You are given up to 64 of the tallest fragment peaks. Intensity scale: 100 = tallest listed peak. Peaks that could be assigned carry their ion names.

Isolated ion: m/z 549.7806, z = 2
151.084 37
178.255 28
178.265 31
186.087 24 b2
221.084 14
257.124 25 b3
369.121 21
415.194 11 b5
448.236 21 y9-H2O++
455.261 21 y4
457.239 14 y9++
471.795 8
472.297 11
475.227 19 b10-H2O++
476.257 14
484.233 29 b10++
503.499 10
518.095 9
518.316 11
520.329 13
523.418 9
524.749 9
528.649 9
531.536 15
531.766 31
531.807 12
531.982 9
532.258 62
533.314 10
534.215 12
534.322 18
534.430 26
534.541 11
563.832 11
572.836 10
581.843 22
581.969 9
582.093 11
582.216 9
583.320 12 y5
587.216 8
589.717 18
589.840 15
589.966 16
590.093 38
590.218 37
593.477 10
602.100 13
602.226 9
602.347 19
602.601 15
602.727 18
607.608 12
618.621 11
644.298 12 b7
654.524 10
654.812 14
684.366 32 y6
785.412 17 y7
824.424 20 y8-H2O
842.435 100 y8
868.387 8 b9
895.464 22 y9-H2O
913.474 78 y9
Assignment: NAAGTTQSHVL (99%)
Chemical formula: C45H75N15O17 | Calculated mass: 1097.5465 Da | Intensity explained: 37% | Backbone bonds with an ion: 8 of 10 | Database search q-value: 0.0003 | From protein: Basement membrane-specific heparan sulfate proteoglycan core protein (HSPG2, P98160) | Residues: 3559-3569 | Precursor neutral mass: 1097.547 Da

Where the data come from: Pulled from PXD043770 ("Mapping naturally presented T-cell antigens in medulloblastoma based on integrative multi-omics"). Organism: Homo sapiens. Sample conditions: material: brain tumor tissue; clinical group: medulloblastoma; extract: HLA class I immunoprecipitation (W6/32). Peptides analyzed as is, no protease digest. Fragment spectra were generated by CID and measured on Orbitrap Fusion Lumos.